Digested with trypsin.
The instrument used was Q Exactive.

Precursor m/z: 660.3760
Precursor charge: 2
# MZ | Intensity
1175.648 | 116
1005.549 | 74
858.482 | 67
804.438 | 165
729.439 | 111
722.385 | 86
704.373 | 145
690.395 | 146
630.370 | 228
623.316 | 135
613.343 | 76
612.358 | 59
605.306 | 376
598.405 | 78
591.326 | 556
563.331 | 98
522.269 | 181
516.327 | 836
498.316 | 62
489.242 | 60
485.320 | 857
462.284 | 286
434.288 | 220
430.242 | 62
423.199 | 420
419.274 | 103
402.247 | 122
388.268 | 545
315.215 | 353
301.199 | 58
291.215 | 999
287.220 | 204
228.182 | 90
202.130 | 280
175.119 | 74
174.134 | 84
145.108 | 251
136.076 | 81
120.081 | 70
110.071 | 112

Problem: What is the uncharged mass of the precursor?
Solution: The neutral mass is 1318.737 Da, from (m/z − 1.00728) × 2.

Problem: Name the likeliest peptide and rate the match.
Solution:
  [iTRAQ4plex]-GLFEVNPQK[iTRAQ4plex]: strong

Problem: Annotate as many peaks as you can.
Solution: 291.215 -> y1; 516.327 -> y3; 591.326 -> b4; 315.215 -> b2; 462.284 -> b3; 202.130 -> b1; 145.108 -> cleaved tag; 630.370 -> y4; 434.288 -> a3; 287.220 -> a2; 804.438 -> b6; 690.395 -> b5; 402.247 -> y2-NH3; 729.439 -> y5; 419.274 -> y2; 563.331 -> a4; 174.134 -> a1; 613.343 -> y4-NH3; 1005.549 -> y7; 120.081 -> Imm-F; 858.482 -> y6; 498.316 -> y3-H2O; 612.358 -> y4-H2O

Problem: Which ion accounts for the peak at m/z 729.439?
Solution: The annotation at m/z 729.439 is y5, which stands for the last 5 residues (VNPQK), charge 1+.

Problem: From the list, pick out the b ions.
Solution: b1, b2, b3, b4, b5 and b6.

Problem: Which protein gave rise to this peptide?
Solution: Adipocyte plasma membrane-associated protein (Apmap, Q9D7N9), residues 170 to 178.

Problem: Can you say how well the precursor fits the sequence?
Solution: Error in ppm: -8.6 (calculated m/z 660.3817).